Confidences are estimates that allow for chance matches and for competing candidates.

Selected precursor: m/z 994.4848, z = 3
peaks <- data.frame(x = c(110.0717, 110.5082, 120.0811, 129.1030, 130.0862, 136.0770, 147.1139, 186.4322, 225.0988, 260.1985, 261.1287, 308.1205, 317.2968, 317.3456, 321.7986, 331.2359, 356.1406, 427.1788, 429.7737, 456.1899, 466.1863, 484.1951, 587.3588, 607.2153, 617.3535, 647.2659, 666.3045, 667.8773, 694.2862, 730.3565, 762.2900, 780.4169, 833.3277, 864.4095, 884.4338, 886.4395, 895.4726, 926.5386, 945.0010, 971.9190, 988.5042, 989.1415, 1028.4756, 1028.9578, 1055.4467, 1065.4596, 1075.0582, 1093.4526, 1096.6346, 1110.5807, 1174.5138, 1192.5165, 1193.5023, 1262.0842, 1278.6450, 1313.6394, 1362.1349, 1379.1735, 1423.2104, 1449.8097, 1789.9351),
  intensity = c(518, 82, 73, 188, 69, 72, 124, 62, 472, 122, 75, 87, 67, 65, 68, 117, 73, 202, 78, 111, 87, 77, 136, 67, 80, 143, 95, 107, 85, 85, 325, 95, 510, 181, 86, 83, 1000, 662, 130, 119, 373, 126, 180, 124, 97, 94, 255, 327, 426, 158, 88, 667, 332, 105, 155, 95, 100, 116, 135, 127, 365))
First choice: HSMAGYDAPYVPGWDTHGLPIEQQAIK
Reliability: confident
Alternatives: n/a
Mods: none | Molecular formula: C135H197N35O40S | Calculated mass: 2980.4178 Da | Precursor mass error: +5.0 ppm | Precursor neutral mass: 2980.433 Da | Specificity: one end was not made by the enzyme
What each peak is:
* 895.4726 = y16²⁺
* 1192.5165 = b11
* 926.5386 = y8
* 110.0717 = immonium H
* 833.3277 = b8
* 225.0988 = b2
* 1096.6346 = y10
* 1789.9351 = y16
* 1093.4526 = b10
* 762.2900 = b7
* 1075.0582 = y19²⁺
* 427.1788 = b4
* 129.1030 = y1-H2O
* 1028.4756 = b19²⁺
* 1110.5807 = y20²⁺
* 647.2659 = b6
* 587.3588 = y5
* 945.0010 = y17²⁺
* 147.1139 = y1
* 260.1985 = y2
* 971.9190 = b18²⁺
* 331.2359 = y3
* 1379.1735 = y25²⁺
* 456.1899 = int(PGWD)
* 667.8773 = y12²⁺
* 1262.0842 = b23²⁺
* 1313.6394 = y24²⁺
* 1174.5138 = b11-H2O
* 466.1863 = b5-H2O
* 617.3535 = y11²⁺
* 484.1951 = b5
* 356.1406 = b3
* 136.0770 = immonium Y
* 130.0862 = y1-NH3

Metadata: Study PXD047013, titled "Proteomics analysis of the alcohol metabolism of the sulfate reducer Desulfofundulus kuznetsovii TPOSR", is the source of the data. The sample originates from Desulfofundulus sp. TPOSR. Sample conditions: strain: TPOSR (DSM 110707); genome: GCF_011393055.1; material: cells; treatment: lactate (20 mM) as electron donor; time: mid-exponential phase. The digesting enzyme was trypsin. Data were collected with HCD fragmentation on Orbitrap Exploris 480.